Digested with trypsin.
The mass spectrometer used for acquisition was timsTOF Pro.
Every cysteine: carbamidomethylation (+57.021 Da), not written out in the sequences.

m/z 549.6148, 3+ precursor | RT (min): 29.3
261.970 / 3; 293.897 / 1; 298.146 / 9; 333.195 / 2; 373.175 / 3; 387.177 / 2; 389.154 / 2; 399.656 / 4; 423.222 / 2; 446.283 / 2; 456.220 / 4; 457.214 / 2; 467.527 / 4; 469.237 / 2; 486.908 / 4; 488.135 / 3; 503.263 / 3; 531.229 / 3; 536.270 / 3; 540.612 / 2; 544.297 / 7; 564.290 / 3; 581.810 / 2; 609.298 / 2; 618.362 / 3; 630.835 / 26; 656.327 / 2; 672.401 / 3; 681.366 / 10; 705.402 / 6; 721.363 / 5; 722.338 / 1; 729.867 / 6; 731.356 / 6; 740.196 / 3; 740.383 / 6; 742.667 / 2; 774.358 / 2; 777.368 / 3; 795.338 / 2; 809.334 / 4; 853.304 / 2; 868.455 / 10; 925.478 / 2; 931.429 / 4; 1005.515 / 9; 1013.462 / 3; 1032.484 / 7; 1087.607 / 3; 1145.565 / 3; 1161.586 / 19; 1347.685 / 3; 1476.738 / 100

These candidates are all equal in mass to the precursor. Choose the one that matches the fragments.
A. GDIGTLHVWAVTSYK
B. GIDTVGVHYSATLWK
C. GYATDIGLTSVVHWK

Final answer: B, GIDTVGVHYSATLWK. Matching b and y ions: 1 for A, 11 for B and 1 for C.

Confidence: 99%
Matched peaks: 1476.74 (y13), 630.84 (y11++), 1161.59 (y10), 868.46 (y7), 681.37 (y12++), 1005.52 (y8), 705.40 (y6), 729.87 (y13-H2O++), 503.26 (y8++), 618.36 (y5), 373.18 (int DTVG), 446.28 (y3), 333.20 (y2)